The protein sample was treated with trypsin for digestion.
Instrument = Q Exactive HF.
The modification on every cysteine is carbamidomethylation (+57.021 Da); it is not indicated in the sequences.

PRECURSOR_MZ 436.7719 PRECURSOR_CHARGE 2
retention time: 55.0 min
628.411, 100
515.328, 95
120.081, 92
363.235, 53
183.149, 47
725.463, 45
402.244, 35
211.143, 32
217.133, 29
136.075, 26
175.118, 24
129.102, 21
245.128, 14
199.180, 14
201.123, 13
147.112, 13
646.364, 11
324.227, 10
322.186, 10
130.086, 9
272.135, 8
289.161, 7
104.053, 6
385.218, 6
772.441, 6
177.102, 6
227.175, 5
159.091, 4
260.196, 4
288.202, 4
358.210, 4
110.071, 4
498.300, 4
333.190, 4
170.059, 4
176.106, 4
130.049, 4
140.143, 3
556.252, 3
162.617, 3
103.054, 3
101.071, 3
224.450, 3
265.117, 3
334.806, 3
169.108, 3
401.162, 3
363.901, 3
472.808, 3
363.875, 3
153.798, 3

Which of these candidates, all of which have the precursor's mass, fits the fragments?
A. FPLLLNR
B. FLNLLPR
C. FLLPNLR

The answer is FPLLLNR, option A. Totals of matched b and y ions: 9 for A, 3 for B and 5 for C.

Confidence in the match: 0.99
Annotated peaks:
ion	m/z
y1	175.118
y2	289.161
y3	402.244
y4	515.328
y5	628.411
y6	725.463
y6++	363.235
b2	245.128
b3	358.210
y2-NH3	272.135
y3-NH3	385.218
y4-NH3	498.300
a2	217.133
internal PL-CO	183.149
internal LL-CO	199.180
internal PL	211.143
internal LL	227.175
internal PLL	324.227
imm(F)	120.081